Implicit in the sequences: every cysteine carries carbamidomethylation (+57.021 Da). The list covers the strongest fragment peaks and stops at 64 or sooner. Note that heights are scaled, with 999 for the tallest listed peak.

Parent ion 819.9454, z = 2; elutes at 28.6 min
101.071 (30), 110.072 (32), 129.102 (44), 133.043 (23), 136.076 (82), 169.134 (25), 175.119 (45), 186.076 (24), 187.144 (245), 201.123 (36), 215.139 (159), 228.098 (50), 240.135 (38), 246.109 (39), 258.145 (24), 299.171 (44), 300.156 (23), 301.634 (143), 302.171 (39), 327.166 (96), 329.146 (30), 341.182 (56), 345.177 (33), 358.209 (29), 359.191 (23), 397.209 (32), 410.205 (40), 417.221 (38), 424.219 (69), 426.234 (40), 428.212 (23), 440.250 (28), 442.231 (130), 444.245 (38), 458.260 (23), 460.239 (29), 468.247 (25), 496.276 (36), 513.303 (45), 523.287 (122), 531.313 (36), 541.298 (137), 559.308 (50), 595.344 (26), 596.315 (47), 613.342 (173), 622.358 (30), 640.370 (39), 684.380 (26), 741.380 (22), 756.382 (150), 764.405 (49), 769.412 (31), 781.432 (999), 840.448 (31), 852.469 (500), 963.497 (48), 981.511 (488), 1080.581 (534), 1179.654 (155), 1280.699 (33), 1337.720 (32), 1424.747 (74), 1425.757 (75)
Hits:
- TLSGTVVEAPAPVNQR (99%)
Formula: C70H119N21O24
Calculated monoisotopic mass: 1637.8737 Da
Precursor mass error: +1.6 ppm
Bond coverage: 12 of 15
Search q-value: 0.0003
Ions assigned: {"y1": 175.119, "y3": 417.221, "y5": 613.342, "y6": 684.380, "y7": 781.432, "y8": 852.469, "y9": 981.511, "y10": 1080.581, "y11": 1179.654, "y12": 1280.699, "y13": 1337.720, "y14": 1424.747, "b2": 215.139, "b3": 302.171, "b4": 359.191, "b5": 460.239, "b6": 559.308, "y5-NH3": 596.315, "y7-NH3": 764.405, "y9-H2O": 963.497, "b4-H2O": 341.182, "b5-H2O": 442.231, "b6-H2O": 541.298, "b7-H2O": 640.370, "b9-H2O": 840.448, "a2": 187.144, "a6": 531.313, "LS internal": 201.123, "SGT-H2O internal": 228.098, "APA internal": 240.135, "SGT internal": 246.109, "LSG internal": 258.145, "VEA internal": 300.156, "SGTV internal": 345.177, "VEAP internal": 397.209, "imm. Q": 101.071, "y14 iso1": 1425.757}

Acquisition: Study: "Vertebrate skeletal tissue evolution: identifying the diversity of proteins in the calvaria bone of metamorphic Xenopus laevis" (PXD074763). Sample species: Xenopus laevis. Recorded for this sample: material: calvaria bone (frontoparietal); time: stage NF60 (metamorphic tadpole). Cleavage enzyme: trypsin. The instrument was Q Exactive HF-X, and the fragmentation method was HCD.